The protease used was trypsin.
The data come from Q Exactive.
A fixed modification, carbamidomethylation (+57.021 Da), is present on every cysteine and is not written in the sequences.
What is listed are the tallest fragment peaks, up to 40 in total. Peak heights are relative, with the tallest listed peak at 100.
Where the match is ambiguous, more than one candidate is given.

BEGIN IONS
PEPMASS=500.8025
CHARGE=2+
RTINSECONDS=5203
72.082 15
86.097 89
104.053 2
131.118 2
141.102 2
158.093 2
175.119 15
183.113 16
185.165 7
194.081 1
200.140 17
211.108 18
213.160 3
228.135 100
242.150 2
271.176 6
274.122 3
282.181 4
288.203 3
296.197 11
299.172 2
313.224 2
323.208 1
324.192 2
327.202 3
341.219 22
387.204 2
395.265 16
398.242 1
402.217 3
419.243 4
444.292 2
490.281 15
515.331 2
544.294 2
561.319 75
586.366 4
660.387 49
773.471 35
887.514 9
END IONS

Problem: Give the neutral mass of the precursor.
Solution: The expression (m/z − 1.00728) × 2 evaluates to 999.590 Da.

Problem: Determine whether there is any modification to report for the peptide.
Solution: No.

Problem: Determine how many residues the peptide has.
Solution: Peptide length = 9 residues.

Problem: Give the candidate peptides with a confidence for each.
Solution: LNLVAAMIR
Probability correct: 0.99

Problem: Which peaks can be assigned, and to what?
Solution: 72.08 is imm. V | 86.10 is imm. L/I | 104.05 is imm. M | 158.09 is y(1)-NH3 | 175.12 is y(1) | 185.17 is internal-LV-CO | 200.14 is a(2) | 211.11 is b(2)-NH3 | 213.16 is internal-LV | 228.14 is b(2) | 242.15 is internal-VAA | 271.18 is y(2)-NH3 | 274.12 is internal-AAM | 288.20 is y(2) | 313.22 is a(3) | 323.21 is b(3)-H2O | 324.19 is b(3)-NH3 | 327.20 is internal-NLV | 341.22 is b(3) | 387.20 is internal-AAMI | 398.24 is internal-NLVA | 402.22 is y(3)-NH3 | 419.24 is y(3) | 490.28 is y(4) | 544.29 is y(5)-NH3 | 561.32 is y(5) | 660.39 is y(6) | 773.47 is y(7) | 887.51 is y(8)

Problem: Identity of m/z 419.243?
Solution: Peak m/z 419.243 -> y(3): the last 3 residues (MIR), charge 1+.